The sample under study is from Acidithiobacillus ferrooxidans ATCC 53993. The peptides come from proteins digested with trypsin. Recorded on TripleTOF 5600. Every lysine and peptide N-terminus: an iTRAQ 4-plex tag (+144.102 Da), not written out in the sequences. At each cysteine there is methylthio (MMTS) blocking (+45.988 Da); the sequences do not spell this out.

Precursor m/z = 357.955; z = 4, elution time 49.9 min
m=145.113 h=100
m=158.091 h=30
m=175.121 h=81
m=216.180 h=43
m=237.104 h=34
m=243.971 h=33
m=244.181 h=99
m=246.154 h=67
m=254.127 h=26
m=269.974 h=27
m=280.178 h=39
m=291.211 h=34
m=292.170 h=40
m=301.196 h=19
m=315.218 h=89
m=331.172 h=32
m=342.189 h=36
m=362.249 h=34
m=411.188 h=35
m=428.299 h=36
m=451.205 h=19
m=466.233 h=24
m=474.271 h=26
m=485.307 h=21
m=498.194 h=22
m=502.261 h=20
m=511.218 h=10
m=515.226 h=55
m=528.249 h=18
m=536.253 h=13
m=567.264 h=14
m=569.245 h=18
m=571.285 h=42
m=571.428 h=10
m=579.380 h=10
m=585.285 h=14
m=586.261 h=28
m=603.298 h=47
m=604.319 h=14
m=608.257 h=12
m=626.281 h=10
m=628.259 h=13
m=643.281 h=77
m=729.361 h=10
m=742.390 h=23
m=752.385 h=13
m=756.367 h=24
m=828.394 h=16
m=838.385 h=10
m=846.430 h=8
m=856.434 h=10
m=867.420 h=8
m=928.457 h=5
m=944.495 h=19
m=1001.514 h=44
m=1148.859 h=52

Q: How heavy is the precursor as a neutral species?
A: Applying (m/z − 1.00728) × 4 yields 1427.791 Da.

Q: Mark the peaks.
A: 244.181 is b1 | 315.218 is b2 | 175.121 is y1 | 246.154 is y2 | 515.226 is int NRED | 603.298 is y5 | 1001.514 is y9 | 216.180 is a1 | 428.299 is b3 | 342.189 is int ANR | 158.091 is y1-NH3 | 474.271 is y4 | 742.390 is y6-NH3 | 944.495 is y8 | 856.434 is y7-NH3

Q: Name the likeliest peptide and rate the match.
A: VALGANREDLAR
How sure: very strong, 99%

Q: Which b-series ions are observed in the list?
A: b1, b2 and b3.

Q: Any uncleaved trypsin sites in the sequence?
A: Number missed: 1, directly after R7.

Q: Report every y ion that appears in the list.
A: y1, y2, y4, y5, y8 and y9.